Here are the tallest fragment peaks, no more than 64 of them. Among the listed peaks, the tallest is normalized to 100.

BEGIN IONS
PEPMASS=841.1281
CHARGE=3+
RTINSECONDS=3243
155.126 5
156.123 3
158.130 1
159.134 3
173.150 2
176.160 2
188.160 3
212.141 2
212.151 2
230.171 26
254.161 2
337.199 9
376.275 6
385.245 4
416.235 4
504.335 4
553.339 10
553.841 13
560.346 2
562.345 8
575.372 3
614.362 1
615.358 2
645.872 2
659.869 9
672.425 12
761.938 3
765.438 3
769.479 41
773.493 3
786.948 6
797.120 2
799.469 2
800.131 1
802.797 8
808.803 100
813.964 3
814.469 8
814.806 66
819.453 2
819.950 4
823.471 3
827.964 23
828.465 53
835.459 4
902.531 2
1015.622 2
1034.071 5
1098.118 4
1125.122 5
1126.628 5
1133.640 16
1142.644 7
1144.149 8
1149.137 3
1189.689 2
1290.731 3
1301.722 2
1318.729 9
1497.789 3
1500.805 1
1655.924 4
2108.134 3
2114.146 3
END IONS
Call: [TMT6plex]-GEK[TMT6plex]ELSSEPRT[Phospho]PPAQK[TMT6plex]
Posterior probability: 99%
Other possibilities: none close
Mass error: +2.7 ppm
Matched intensity: 32%
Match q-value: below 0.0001
Species: Mus musculus
Neutral mass: 2520.362 Da
Residues whose order the peaks leave open: G1-E2, P9-T11
Labelled peaks:
y5	769.479
intact tag	230.171
b11-H3PO4^2	827.964
y8-H3PO4^2 iso1	553.841
y4	672.425
y8-H3PO4^2	553.339
b8	1318.729
b8^2	659.869
y1	376.275
y2	504.335
parent-NH3^3	835.459
y5^2	385.245
b2	416.235
y3	575.372
b3	773.493
a8	1290.731
b4	902.531
b5	1015.622
b7	1189.689

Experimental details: The sample analysed here came from Mus musculus. Conditions of this sample: method: TMT labelled, phosphopeptide enrichment, LC-MS/MS. Peptides were generated by digestion with trypsin. For these spectra the fragmentation method was HCD.